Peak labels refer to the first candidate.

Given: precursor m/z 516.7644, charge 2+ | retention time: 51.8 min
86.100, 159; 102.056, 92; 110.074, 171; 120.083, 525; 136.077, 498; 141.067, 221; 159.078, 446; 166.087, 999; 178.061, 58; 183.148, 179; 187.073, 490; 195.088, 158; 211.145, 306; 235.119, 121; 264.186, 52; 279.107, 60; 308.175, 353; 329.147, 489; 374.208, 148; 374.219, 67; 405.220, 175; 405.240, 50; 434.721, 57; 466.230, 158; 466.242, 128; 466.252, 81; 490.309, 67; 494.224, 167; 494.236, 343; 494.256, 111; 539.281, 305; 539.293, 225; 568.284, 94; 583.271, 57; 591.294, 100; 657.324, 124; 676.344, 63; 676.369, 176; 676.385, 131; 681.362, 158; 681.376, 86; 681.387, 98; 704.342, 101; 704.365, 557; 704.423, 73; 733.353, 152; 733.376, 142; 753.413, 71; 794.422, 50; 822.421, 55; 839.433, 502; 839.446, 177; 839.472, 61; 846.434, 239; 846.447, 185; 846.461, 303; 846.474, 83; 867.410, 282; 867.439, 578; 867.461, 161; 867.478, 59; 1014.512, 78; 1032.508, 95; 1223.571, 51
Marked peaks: 166.087 -> y1, 329.147 -> y2, 539.281 -> y4, 676.344 -> y5, 733.376 -> y6, 846.447 -> y7, 187.073 -> b2, 494.236 -> b5, 591.294 -> b6, 704.365 -> b7, 867.439 -> b8, 159.078 -> a2, 466.242 -> a5, 676.385 -> a7, 839.446 -> a8, 1032.508 -> p, 183.148 -> internal PL-CO, 195.088 -> internal GH, 211.145 -> internal PL, 235.119 -> internal HP, 308.175 -> internal LGH, 374.208 -> internal PLY, 405.220 -> internal LGHP, 102.056 -> immonium E, 110.074 -> immonium H, 120.083 -> immonium F, 136.077 -> immonium Y
Best candidate: GELGHPLYF
How sure: very strong, 99%
Alternatives: none
Modifications: none | Formula: C50H69N11O13 | Calculated mass: 1031.5076 Da | Mass error: +6.4 ppm | Backbone bonds with an ion: 7 of 8 | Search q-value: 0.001 | Organism: Homo sapiens

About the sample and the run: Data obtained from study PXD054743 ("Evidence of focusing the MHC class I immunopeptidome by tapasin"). The sample comes from Homo sapiens. The peptides went into the measurement without being digested by a protease. The mass spectrometer was TripleTOF 5600.